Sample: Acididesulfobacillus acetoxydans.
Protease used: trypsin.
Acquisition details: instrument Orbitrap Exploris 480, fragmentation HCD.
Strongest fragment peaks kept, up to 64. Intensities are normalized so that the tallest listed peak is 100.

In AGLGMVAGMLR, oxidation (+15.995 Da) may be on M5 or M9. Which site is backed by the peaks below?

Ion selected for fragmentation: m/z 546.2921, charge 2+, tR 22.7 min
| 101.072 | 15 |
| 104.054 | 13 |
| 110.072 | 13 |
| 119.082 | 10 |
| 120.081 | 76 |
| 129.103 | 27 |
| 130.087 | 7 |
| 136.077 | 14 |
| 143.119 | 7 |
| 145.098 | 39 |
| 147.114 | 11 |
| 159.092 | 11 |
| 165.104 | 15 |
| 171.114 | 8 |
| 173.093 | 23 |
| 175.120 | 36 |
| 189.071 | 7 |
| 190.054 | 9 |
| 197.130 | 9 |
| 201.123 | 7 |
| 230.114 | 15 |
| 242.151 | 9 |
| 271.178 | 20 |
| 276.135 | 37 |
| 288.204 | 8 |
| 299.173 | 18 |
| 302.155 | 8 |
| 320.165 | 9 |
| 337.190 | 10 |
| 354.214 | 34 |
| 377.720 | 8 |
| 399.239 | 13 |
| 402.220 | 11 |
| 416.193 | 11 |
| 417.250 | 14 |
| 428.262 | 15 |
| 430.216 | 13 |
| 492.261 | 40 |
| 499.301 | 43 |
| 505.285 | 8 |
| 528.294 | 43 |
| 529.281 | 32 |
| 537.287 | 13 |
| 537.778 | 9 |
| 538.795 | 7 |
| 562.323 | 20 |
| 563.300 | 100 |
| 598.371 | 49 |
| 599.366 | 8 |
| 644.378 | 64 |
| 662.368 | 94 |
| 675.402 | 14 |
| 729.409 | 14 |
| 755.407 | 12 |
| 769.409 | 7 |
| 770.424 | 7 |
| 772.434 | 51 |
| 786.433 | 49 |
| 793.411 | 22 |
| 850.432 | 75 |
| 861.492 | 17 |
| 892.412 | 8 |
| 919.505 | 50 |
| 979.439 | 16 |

Localization to M9 is in line with y4 at 492.261, y5 at 563.300 and y6 at 662.368; localization to M5 is not. The peptide is AGLGMVAGM[+15.9949]LR; the site is M9.

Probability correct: 99%
Fragment assignments:
101.07  a2
104.05  Imm-M
175.12  y1
242.15  b3
271.18  y2-NH3
288.20  y2
299.17  b4
302.16  int LGM
402.22  a5
428.26  y4-CH4SO
430.22  b5
492.26  y4
499.30  y5-CH4SO
529.28  b6
537.29  parent-H2O++
537.78  parent-NH3++
563.30  y5
598.37  y6-CH4SO
662.37  y6
729.41  y7-CH4SO
786.43  y8-CH4SO
793.41  y7
850.43  y8
Likely also present: TAFQVQLER (2+, m/z 546.30): b2 173.09, b3 320.17, y3 417.25, y5 644.38, y6 772.43, y7 919.51